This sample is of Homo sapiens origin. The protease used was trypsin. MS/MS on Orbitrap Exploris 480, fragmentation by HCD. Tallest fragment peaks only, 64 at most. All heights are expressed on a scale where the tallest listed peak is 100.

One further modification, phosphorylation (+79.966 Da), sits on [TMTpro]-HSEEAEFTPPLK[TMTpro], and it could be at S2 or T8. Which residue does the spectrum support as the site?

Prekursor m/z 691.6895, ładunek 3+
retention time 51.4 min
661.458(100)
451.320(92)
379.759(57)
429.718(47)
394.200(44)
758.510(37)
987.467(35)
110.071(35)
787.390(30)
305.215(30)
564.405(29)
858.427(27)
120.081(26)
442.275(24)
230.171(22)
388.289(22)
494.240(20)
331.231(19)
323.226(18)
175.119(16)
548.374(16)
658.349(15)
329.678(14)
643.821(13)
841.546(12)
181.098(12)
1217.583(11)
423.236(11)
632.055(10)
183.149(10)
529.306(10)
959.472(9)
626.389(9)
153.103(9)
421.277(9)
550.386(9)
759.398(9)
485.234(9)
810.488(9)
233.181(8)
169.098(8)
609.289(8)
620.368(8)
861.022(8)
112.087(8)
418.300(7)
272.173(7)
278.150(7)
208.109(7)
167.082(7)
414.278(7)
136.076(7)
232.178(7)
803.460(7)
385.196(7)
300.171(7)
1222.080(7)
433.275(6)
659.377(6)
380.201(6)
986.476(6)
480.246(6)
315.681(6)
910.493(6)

A modification at T8 accounts for b4++ at 394.200, b5++ at 429.718 and b6 at 987.467, whereas one at S2 does not. Assigned site T8: [TMTpro]-HSEEAEFT[Phospho]PPLK[TMTpro].

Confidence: 0.99
Assignments: 110.071 Imm-H, 120.081 Imm-F, 305.215 cleaved tag, 329.678 b3++, 331.231 y3++, 379.759 y4++, 385.196 b4-H2O++, 394.200 b4++, 414.278 a1, 421.277 y5-H3PO4++, 429.718 b5++, 442.275 b1, 451.320 y1, 485.234 b6-H2O++, 494.240 b6++, 529.306 b2, 564.405 y2, 609.289 b8-H3PO4++, 658.349 b3, 659.377 y9-H3PO4++, 661.458 y3, 758.510 y4, 759.398 a4, 787.390 b4, 841.546 y5-H3PO4, 858.427 b5, 959.472 a6, 987.467 b6, 1217.583 b8-H3PO4